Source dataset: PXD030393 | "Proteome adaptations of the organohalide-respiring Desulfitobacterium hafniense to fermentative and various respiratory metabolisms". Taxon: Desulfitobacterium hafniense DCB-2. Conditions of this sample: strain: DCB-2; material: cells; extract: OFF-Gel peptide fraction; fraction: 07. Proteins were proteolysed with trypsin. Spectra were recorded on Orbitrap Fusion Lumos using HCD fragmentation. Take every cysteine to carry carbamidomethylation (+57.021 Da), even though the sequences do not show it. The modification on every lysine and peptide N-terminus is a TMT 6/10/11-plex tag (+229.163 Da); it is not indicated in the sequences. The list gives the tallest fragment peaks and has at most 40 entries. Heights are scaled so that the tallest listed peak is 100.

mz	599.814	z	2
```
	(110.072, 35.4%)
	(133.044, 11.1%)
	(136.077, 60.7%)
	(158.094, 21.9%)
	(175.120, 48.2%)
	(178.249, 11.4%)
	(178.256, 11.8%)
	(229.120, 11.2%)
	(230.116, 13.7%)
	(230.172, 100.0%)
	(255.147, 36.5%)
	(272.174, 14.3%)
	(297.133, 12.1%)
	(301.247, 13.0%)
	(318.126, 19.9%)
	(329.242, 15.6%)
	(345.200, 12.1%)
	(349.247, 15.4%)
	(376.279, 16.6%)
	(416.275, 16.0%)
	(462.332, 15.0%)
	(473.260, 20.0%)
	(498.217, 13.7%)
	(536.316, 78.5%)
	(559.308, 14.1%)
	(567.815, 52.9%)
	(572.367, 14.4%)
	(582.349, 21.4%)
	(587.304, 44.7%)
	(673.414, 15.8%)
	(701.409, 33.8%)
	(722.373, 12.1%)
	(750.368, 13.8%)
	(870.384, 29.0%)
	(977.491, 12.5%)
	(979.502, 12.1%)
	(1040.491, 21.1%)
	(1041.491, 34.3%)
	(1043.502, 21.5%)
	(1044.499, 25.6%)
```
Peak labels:
* 133.044 = imm. C(cam)
* 136.077 = imm. Y
* 158.094 = y1-NH3
* 175.120 = y1
* 230.172 = cleaved tag
* 301.247 = a1
* 318.126 = y2-NH3
* 329.242 = b1
* 416.275 = b2
* 498.217 = y3
* 572.367 = b4
* 673.414 = a5
* 701.409 = b5
* 870.384 = y7
Proposed peptides:
- VSVGEYCR, 99%
Mods: only the fixed ones
Chemical formula: C48[13C]4H84N13[15N]O16S
Theoretical neutral mass: 1197.6015 Da
Bond coverage: 5 of 7
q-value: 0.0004
Source protein: Peptidase C14, ICE, catalytic subunit p20, active site (Dhaf_4147, B8FTR3)
Protein's organism: Desulfitobacterium hafniense
Observed mass: 1197.613 Da